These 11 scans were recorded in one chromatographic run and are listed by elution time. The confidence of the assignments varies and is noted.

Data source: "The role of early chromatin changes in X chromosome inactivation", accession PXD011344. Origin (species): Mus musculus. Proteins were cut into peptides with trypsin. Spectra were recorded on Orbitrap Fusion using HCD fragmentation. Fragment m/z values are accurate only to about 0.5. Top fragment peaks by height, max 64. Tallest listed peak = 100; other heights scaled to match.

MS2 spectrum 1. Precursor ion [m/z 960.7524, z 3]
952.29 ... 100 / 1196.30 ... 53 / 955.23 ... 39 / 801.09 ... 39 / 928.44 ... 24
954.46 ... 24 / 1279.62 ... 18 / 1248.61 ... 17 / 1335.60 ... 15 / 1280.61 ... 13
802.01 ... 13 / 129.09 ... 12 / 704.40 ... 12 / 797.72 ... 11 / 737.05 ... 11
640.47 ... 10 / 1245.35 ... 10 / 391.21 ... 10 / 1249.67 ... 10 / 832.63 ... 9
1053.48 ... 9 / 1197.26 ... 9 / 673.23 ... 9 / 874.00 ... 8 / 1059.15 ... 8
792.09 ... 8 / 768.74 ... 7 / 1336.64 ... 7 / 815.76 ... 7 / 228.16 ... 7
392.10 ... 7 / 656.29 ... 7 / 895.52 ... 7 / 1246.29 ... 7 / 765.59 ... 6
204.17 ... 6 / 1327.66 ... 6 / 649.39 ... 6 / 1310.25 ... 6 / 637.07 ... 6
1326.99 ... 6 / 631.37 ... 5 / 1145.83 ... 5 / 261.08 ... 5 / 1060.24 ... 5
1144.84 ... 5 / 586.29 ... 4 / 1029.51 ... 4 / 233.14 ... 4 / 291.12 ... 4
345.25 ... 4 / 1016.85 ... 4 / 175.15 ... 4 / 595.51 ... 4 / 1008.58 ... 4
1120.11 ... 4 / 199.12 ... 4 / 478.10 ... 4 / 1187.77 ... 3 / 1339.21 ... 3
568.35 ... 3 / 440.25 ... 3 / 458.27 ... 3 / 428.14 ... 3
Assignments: 129.09 is y1-H2O | 204.17 is y2 | 233.14 is a2 | 261.08 is b2 | 291.12 is y3 | 478.10 is b4 | 640.47 is y12++ | 704.40 is y13++ | 737.05 is b13++ | 801.09 is b14++ | 928.44 is y17-H2O++ | 952.29 is y9 | 954.46 is precursor-H2O+++ | 1053.48 is y10 | 1059.15 is y19++ | 1279.62 is y12 | 1280.61 is y12 iso1 | 1310.25 is y24++
Candidate: MENCLGDSRHEAEKPETSENTETSGK with an M+1 precursor
Estimated probability: 90%
Modified residues: none; Intensity explained: 45%; Measured neutral mass: 2879.235 Da (M+1 peak); Residues the ladder does not order: M1-E2, N3-C4, L5-D7, S8-E13, P15-E16, S18-T23, G25-K26

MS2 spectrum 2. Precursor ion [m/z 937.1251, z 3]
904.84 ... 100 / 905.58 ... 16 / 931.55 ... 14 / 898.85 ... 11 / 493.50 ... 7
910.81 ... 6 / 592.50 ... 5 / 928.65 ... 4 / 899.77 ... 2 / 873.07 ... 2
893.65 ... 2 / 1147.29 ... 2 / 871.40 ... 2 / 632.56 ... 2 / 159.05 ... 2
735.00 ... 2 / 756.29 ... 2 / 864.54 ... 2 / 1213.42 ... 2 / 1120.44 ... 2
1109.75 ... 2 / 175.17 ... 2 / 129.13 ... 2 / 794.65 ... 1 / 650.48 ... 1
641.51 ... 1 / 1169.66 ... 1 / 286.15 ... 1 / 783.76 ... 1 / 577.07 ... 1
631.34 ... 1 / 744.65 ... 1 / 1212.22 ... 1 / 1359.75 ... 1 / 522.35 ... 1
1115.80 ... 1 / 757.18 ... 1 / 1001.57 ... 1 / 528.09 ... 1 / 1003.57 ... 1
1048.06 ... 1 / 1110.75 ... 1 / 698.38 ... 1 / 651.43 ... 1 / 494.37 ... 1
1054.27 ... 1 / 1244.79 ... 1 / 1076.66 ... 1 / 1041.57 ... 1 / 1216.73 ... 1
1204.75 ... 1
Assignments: 493.50 is y9++ | 592.50 is y11-H3PO4++ | 871.40 is y8-NH3 | 904.84 is precursor-H3PO4+++ | 931.55 is precursor-H2O+++ | 1147.29 is b20++
Candidate: RISHSLYSGIEGLDES[+79.9663]PTRNAALSR
Estimated probability: 85%
Alternatives: another sequence or form (15%)
Modified residues: phosphorylation on S16; Intensity explained: 58%; Measured neutral mass: 2808.353 Da; Residues the ladder does not order: R1-S16, P17-N20, A21-R25

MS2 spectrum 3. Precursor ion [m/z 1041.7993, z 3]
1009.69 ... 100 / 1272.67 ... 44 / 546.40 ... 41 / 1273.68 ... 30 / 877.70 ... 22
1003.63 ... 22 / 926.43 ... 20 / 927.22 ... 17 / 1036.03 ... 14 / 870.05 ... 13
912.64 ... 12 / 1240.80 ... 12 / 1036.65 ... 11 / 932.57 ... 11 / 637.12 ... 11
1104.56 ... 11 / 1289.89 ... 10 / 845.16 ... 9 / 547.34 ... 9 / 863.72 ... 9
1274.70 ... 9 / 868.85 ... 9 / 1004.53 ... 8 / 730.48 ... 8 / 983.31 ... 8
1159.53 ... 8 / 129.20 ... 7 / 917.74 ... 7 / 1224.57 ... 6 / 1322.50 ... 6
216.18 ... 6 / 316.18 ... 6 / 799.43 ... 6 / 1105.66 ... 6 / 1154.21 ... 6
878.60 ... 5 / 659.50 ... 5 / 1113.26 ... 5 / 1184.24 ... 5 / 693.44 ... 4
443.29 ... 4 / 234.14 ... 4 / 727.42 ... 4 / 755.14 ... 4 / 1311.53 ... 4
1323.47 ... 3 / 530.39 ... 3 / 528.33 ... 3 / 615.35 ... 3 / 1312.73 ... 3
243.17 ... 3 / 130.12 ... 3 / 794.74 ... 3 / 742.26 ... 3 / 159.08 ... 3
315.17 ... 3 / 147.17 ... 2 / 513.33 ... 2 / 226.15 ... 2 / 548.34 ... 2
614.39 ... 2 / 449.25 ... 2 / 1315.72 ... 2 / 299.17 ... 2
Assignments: 129.20 is y1-H2O | 147.17 is y1 | 216.18 is b2 | 528.33 is y6-H2O | 546.40 is y6 | 547.34 is y6 iso1 | 615.35 is b5 | 637.12 is y14++ | 659.50 is y7 | 693.44 is y15++ | 730.48 is b6 | 799.43 is b7-H3PO4 | 870.05 is b14++ | 877.70 is b15-H3PO4++ | 932.57 is y10 | 983.31 is y20++ | 1003.63 is y11 | 1004.53 is y11 iso1 | 1036.03 is precursor-H2O+++ | 1104.56 is y12 | 1105.66 is y12 iso1 | 1159.53 is b9 | 1184.24 is b22-H3PO4++ | 1224.57 is b10-H3PO4 | 1240.80 is b23-H3PO4++ | 1272.67 is y14 | 1273.68 is y14 iso1 | 1289.89 is b23++ | 1311.53 is b11-H3PO4 | 1322.50 is b10 | 1323.47 is b10 iso1
Candidate: SQNREDS[+79.9663]FDYSKSNLPATAGSEIPGGSTK
Estimated probability: 95%
Modified residues: phosphorylation on S7; Intensity explained: 55%; Measured neutral mass: 3122.376 Da; Residues the ladder does not order: S1-Q2, N3-E5, S7-D9, S11-N14, P16-A17, G20-E22, P24-T28

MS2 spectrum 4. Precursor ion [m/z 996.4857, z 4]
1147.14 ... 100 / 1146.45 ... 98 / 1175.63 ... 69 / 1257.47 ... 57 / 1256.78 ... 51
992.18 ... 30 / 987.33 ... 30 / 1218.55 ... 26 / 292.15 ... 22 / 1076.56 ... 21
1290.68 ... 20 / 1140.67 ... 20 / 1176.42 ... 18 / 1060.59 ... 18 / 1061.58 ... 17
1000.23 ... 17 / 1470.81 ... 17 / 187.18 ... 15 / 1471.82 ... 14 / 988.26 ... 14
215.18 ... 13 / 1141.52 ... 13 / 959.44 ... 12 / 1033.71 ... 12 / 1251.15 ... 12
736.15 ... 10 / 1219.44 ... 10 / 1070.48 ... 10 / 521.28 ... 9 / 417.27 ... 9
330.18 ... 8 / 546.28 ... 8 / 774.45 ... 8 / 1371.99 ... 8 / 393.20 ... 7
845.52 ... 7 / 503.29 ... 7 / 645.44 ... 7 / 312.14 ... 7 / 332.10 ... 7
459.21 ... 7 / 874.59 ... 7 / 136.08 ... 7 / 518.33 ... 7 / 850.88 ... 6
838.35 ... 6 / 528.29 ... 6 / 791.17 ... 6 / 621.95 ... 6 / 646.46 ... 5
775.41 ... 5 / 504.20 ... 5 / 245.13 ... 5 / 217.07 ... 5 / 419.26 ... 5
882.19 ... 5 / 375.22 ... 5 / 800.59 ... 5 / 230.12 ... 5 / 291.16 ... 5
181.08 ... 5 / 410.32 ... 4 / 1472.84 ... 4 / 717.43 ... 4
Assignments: 187.18 is a2 | 215.18 is b2 | 312.14 is b3-H2O | 330.18 is b3 | 417.27 is y3 | 459.21 is b4 | 518.33 is a5 | 528.29 is b5-H2O | 546.28 is b5 | 621.95 is y11++ | 645.44 is y5 | 736.15 is b13++ | 774.45 is y6 | 838.35 is y23+++ | 845.52 is y7 | 959.44 is y8 | 1000.23 is y18++ | 1033.71 is y28+++ | 1070.48 is b30+++ or y29-H2O+++ | 1076.56 is y29+++ | 1146.45 is y31+++ | 1175.63 is y32+++ | 1218.55 is y33+++ | 1256.78 is y23++ or y34+++ | 1290.68 is y35+++ | 1371.99 is y25++ | 1470.81 is b13 | 1471.82 is b13 iso1
Candidate: LTDESPIQENLTEKGNTLPERTSGEPSVNAEIDQNR with an M+1 precursor
Estimated probability: 50%
Alternatives: LTDESPIQEN[+0.9840]LTEKGNTLPERTSGEPSVNAEIDQNR (10%); LTDESPIQ[+0.9840]ENLTEKGNTLPERTSGEPSVNAEIDQNR (10%); LTDESPIQENLTEKGNTLPER[+0.9840]TSGEPSVNAEIDQNR (5%); another sequence or form (25%)
Measured neutral mass: 3981.914 Da (M+1 peak)

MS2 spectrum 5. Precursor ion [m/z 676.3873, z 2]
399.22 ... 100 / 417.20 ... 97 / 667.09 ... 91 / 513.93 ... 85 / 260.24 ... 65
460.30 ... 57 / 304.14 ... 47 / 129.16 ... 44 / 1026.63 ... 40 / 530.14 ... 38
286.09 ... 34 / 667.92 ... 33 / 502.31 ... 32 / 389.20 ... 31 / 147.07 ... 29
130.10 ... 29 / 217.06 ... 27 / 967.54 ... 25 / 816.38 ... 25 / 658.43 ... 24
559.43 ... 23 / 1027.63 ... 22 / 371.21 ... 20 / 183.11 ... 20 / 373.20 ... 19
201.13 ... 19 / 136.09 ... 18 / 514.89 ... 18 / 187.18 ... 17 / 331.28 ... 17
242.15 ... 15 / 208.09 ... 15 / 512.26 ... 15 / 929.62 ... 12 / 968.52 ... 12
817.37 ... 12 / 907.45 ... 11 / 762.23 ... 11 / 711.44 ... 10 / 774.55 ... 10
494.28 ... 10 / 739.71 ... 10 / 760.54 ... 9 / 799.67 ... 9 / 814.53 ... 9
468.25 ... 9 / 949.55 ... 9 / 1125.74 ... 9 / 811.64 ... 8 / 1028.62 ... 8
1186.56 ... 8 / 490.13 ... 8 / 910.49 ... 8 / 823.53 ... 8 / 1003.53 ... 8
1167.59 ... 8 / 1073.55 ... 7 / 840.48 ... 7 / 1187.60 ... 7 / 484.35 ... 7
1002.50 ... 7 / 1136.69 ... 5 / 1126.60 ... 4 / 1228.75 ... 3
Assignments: 129.16 is y1-H2O | 147.07 is y1 | 208.09 is b2-H2O | 242.15 is y2-H2O | 260.24 is y2 | 331.28 is y3 | 460.30 is y4 | 513.93 is y9++ | 559.43 is y5 | 667.09 is precursor-H2O++ | 816.38 is y7 | 817.37 is y7 iso1 | 929.62 is y8 | 1002.50 is b9-H2O | 1003.53 is b9-NH3 | 1026.63 is y9 | 1027.63 is y9 iso1 | 1073.55 is b10-H2O | 1125.74 is y10 | 1126.60 is y10 iso1
Candidate: QPVPLEQVEALK with an M+1 precursor
Estimated probability: 99%
Modified residues: none; Intensity explained: 40%; Measured neutral mass: 1350.760 Da (M+1 peak); Residues the ladder does not order: Q1-P2, E6-Q7

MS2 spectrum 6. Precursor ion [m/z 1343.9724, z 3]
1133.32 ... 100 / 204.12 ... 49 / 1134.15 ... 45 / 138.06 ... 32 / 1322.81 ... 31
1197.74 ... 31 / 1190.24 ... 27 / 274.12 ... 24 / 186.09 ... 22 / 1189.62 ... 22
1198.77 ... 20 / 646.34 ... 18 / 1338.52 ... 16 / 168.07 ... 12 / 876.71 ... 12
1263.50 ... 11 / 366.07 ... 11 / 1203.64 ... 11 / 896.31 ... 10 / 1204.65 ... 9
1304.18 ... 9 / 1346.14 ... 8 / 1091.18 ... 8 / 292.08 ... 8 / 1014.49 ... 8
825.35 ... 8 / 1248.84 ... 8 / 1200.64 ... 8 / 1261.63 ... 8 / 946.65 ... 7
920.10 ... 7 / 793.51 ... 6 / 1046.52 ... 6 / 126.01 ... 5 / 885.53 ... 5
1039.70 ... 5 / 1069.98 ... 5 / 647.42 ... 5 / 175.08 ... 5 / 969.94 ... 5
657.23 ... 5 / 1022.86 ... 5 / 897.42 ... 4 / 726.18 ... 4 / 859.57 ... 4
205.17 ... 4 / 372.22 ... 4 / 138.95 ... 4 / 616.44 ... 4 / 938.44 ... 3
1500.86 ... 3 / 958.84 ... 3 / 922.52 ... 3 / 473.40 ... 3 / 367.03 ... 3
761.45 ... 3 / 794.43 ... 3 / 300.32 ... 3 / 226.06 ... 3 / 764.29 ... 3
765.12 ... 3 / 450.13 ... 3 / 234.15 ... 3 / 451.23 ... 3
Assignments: 175.08 is b2 | 234.15 is y2 | 450.13 is y4 | 646.34 is y6 | 647.42 is y6 iso1 | 726.18 is b7 | 761.45 is y7 | 825.35 is b8 | 876.71 is y16++ | 896.31 is b9 | 897.42 is b9 iso1 | 946.65 is b17++
Candidate: SSQQASHVAPKETFTYEWTVPKEM[+15.9949]GPTYADPVCLSK with an M+1 precursor
Estimated probability: 85%
Alternatives: another sequence or form (15%)
Modified residues: oxidation on M24; Intensity explained: 11%; Measured neutral mass: 4028.895 Da (M+1 peak); Residues the ladder does not order: Q3-H7, P10-E17, W18-V20, P21-A29, P31-V32, C33-L34, S35-K36

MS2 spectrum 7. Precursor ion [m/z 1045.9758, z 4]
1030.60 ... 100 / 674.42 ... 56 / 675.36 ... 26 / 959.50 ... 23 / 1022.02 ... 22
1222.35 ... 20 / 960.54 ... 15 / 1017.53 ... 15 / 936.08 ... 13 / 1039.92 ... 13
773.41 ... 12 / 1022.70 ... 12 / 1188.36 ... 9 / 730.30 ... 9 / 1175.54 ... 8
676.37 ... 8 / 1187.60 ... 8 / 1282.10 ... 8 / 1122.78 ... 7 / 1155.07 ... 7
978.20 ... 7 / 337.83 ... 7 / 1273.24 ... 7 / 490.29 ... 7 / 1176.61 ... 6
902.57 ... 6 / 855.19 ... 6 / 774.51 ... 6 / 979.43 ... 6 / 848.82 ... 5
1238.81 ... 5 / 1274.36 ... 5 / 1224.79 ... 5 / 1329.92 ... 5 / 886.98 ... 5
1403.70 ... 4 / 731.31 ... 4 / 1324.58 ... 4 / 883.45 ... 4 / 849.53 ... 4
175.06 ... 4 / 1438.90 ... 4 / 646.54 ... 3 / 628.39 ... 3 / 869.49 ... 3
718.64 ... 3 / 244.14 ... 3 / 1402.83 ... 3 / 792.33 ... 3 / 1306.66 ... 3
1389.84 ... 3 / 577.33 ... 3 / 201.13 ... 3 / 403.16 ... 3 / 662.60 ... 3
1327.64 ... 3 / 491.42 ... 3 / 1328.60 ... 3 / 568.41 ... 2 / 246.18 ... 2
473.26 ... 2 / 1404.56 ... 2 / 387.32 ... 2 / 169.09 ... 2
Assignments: 175.06 is y1 | 201.13 is b2 | 246.18 is y2 | 337.83 is y6++ | 473.26 is y4-NH3 | 490.29 is y4 | 491.42 is y4 iso1 | 577.33 is y5 | 674.42 is y6 | 675.36 is y6 iso1 | 730.30 is b6 | 731.31 is b6 iso1 | 773.41 is y7 | 774.51 is y7 iso1 | 902.57 is y8 | 959.50 is y9 | 960.54 is y9 iso1 | 1175.54 is y11 | 1176.61 is y11 iso1 | 1306.66 is y12 | 1402.83 is b26++ | 1403.70 is b13-NH3 | 1404.56 is b13-NH3 iso1
Candidate: LSHS[+79.9663]PQPPNLGDPVEHLSETSGDSLEAMSEGEVPSPFAR
Estimated probability: 55%
Alternatives: LSHSPQPPNLGDPVEHLSETSGDS[+79.9663]LEAMSEGEVPSPFAR (5%); LSHSPQPPNLGDPVEHLSETS[+79.9663]GDSLEAMSEGEVPSPFAR (5%); LS[+79.9663]HSPQPPNLGDPVEHLSETSGDSLEAMSEGEVPSPFAR (5%); another sequence or form (30%)
Measured neutral mass: 4179.874 Da

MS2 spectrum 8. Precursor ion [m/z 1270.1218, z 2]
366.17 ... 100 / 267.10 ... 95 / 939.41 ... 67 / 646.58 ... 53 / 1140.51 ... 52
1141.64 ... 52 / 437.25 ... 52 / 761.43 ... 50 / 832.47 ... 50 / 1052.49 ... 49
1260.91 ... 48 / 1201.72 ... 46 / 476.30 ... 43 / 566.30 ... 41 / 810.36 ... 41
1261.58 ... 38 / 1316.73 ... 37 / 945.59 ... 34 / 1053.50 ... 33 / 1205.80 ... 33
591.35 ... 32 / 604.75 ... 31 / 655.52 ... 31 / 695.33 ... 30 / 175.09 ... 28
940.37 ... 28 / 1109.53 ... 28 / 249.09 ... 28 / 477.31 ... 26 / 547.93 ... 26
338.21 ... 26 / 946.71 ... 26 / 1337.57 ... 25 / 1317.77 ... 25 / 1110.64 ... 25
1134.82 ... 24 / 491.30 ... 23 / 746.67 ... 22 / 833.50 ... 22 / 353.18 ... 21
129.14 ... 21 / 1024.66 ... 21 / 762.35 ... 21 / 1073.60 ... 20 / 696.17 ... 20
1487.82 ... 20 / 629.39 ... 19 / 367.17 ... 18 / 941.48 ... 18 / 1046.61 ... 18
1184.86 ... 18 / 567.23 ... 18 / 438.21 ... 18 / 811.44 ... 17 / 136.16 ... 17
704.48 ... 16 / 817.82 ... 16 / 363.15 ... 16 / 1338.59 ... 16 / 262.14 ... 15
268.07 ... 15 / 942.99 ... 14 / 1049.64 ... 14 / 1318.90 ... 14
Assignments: 175.09 is y1 | 262.14 is y2 | 363.15 is y3 | 367.17 is b3 | 438.21 is b4 | 476.30 is y4 | 591.35 is y5 | 704.48 is y6 | 761.43 is y7 | 762.35 is y7 iso1 | 832.47 is y8 | 833.50 is y8 iso1 | 940.37 is b8 | 941.48 is b8 iso1 | 945.59 is y9 | 946.71 is y9 iso1 | 1073.60 is y10 | 1201.72 is y11 | 1260.91 is precursor-H2O++ | 1316.73 is y12 | 1317.77 is y12 iso1
Candidate: [+43.0058]-SHVAEEDELGLDQQLAGLDLTSR
Estimated probability: 40%
Alternatives: another sequence or form (60%)
Measured neutral mass: 2538.229 Da

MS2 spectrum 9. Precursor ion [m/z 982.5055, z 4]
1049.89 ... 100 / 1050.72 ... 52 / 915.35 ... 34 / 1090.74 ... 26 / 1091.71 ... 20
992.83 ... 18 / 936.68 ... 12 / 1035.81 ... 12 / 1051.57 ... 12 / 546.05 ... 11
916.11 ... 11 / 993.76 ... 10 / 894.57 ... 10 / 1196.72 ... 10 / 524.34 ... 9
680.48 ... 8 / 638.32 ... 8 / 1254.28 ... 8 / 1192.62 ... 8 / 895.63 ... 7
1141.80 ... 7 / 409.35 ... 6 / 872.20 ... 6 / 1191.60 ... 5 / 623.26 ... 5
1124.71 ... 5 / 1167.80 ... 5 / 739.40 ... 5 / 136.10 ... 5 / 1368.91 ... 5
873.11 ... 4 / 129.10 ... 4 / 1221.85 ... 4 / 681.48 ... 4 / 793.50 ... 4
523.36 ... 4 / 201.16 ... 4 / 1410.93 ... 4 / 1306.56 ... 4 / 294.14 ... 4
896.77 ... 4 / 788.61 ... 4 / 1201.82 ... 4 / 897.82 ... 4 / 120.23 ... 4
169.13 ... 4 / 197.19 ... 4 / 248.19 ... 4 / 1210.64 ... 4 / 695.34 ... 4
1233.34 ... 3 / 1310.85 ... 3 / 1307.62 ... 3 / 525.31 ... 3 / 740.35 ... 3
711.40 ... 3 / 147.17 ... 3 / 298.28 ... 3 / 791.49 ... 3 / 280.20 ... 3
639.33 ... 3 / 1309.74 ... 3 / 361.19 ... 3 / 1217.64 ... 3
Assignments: 120.23 is imm(F) | 136.10 is imm(Y) | 147.17 is y1 | 201.16 is b3++ | 248.19 is y2 | 361.19 is y3 | 524.34 is y4 | 525.31 is y4 iso1 | 546.05 is y10++ | 623.26 is y5 | 680.48 is y6 | 681.48 is y6 iso1 | 711.40 is b5 | 788.61 is b13++ | 793.50 is y7 | 894.57 is y8 | 895.63 is y8 iso1 | 915.35 is y17++ | 936.68 is b16++ | 992.83 is b17++ | 1049.89 is b18++ | 1090.74 is y10 | 1091.71 is y10 iso1 | 1191.60 is y11 | 1192.62 is b10-H2O | 1196.72 is b21++ | 1210.64 is b10 | 1254.28 is b22++ | 1368.91 is b24++
Candidate: REDYFGITN[+0.9840]LVEHPAQLNPPVDNDTPVTLGVYLTK
Estimated probability: 80%
Alternatives: REDYFGITNLVEHPAQ[+0.9840]LNPPVDNDTPVTLGVYLTK (5%); another sequence or form (15%)
Measured neutral mass: 3925.993 Da

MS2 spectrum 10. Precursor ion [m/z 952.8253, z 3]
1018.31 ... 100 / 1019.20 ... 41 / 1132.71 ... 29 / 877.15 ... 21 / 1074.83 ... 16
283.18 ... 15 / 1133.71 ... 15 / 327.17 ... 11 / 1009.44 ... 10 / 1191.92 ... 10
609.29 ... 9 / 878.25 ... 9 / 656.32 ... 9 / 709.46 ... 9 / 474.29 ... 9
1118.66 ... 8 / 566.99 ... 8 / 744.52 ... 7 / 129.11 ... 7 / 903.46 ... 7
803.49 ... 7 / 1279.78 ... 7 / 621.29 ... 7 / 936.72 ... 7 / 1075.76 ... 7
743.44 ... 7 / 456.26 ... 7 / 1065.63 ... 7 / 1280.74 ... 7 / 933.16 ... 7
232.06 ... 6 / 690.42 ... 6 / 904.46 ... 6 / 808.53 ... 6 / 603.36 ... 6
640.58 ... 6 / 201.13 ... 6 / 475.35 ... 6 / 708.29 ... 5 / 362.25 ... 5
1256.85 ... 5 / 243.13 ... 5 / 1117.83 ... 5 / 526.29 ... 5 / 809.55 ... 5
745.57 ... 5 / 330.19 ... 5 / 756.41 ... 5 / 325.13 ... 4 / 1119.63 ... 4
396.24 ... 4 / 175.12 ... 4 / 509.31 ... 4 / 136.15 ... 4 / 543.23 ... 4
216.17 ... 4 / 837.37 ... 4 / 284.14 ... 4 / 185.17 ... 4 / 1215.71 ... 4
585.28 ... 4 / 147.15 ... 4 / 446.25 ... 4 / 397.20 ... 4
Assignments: 129.11 is y1-H2O | 147.15 is y1 | 232.06 is b3 | 327.17 is b4-H2O | 362.25 is y3 | 446.25 is a5 | 456.26 is b5-H2O | 474.29 is b5 | 566.99 is y10++ | 603.36 is b6-H2O | 621.29 is b6 | 690.42 is b7-H2O | 708.29 is b7 | 709.46 is y6 | 803.49 is b8-H2O | 808.53 is y7 | 877.15 is y15++ | 936.72 is y8 | 1009.44 is y18-H2O++ or y18-NH3++ | 1018.31 is y18++ | 1074.83 is y19++ | 1132.71 is y10 | 1133.71 is y10 iso1 | 1191.92 is y21++ | 1279.78 is y11 | 1280.74 is y11 iso1
Candidate: SGSLEFSIPGQPNDFFPVQVSFISKK with an M+1 precursor
Estimated probability: 80%
Alternatives: another sequence or form (20%)
Measured neutral mass: 2855.454 Da (M+1 peak)

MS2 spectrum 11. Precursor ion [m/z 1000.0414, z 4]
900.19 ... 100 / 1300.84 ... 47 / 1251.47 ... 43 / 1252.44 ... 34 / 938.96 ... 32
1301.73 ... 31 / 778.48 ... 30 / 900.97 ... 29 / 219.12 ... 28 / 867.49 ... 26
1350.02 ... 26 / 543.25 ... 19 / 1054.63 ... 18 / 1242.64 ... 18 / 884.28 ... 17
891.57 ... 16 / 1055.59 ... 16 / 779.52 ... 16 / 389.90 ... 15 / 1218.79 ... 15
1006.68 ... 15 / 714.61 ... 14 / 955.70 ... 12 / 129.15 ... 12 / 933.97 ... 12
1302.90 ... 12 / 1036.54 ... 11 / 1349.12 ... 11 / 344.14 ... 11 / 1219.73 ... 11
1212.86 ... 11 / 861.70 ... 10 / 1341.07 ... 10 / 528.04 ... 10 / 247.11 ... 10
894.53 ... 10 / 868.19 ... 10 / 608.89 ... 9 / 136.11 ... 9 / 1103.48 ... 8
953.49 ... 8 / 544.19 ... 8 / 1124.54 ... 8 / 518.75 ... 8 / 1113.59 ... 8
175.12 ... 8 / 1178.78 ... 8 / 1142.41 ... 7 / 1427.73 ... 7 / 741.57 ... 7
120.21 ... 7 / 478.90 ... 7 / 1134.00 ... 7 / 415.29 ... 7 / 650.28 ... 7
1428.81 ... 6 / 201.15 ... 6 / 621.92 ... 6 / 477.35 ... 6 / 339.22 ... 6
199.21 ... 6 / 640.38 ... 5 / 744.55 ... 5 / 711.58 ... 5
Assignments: 120.21 is imm(F) | 175.12 is y1 | 219.12 is a2 | 247.11 is b2 | 344.14 is b3 | 389.90 is y6++ | 608.89 is y10++ | 714.61 is y12++ | 778.48 is y6 | 779.52 is y6 iso1 | 891.57 is y7 | 900.19 is y24+++ | 933.97 is y25+++ | 938.96 is y26-H3PO4+++ | 1006.68 is y8 | 1036.54 is b29+++ | 1212.86 is b23-H2O++ or y33-H2O+++ | 1218.79 is y33+++ or y34-H3PO4+++ | 1251.47 is y34+++ | 1300.84 is b12 or y23++ | 1349.12 is y24++ | 1427.73 is y12 | 1428.81 is y12 iso1
Candidate: VFPMDAKPSLLTPPGSILISS[+79.9663]PIKPNPLDLPQLQHR
Estimated probability: 50%
Alternatives: VFPMDAKPSLLTPPGS[+79.9663]ILISSPIKPNPLDLPQLQHR (20%); VFPMDAKPSLLTPPGSILIS[+79.9663]SPIKPNPLDLPQLQHR (15%); another sequence or form (15%)
Measured neutral mass: 3996.136 Da